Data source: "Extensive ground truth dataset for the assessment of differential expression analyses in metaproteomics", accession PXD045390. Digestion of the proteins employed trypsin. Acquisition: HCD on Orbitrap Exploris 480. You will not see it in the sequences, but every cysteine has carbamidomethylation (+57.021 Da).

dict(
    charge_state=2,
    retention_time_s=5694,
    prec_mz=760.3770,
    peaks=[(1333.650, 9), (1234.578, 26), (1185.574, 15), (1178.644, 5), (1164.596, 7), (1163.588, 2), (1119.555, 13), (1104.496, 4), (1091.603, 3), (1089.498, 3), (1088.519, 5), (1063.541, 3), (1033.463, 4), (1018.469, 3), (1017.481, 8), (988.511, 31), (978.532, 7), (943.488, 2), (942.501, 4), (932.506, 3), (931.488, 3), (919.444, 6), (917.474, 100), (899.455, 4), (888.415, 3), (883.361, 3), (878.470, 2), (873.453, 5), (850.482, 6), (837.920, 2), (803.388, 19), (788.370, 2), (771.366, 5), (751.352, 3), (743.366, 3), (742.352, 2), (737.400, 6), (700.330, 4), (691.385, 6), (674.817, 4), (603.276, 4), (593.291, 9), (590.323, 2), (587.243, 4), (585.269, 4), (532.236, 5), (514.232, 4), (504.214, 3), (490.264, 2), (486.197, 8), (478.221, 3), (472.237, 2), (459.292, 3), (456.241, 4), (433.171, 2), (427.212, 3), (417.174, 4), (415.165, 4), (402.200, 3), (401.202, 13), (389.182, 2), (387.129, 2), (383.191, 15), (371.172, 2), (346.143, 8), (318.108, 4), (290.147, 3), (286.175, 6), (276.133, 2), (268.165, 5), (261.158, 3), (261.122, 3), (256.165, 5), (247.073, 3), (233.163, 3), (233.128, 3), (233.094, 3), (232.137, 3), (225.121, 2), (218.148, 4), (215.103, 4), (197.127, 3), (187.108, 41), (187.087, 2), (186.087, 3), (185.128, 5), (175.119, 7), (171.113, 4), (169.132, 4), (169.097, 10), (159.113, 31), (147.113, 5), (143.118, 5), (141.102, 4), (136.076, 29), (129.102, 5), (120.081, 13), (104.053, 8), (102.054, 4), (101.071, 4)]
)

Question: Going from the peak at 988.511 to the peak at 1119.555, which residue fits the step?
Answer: Here the gap is 131.044, a match for methionine (M) with its residue mass of 131.040.

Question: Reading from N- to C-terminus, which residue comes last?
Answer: That is lysine (K).

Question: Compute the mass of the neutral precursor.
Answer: 1518.739 Da. Working: subtract the proton mass 1.00728 from the m/z, then multiply by 2.

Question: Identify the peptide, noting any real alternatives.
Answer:
  SVVDMAPETMGALAK [high, 99%]

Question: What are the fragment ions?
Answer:
102.054,immonium E
104.053,immonium M
129.102,y1-H2O
147.113,y1
159.113,a2
169.097,b2-H2O
185.128,internal-AL
187.108,b2
215.103,internal-VD
218.148,y2
233.094,internal-TM
247.073,internal-DM
256.165,internal-ALA
268.165,b3-H2O
286.175,b3
346.143,internal-VDM
383.191,b4-H2O
401.202,b4
402.200,y8-NH3(2+)
415.165,internal-DMAP
459.292,y5
514.232,b5-H2O
532.236,b5
585.269,b6-H2O
603.276,b6
691.385,y7
700.330,b7
803.388,y8-NH3
899.455,y9-H2O
917.474,y9
988.511,y10
1119.555,y11
1234.578,y12
1333.650,y13

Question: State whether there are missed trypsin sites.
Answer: It has none.

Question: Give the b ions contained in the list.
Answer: b2, b3, b4, b5, b6 and b7.

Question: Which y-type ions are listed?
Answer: y1, y2, y5, y7, y9, y10, y11, y12 and y13.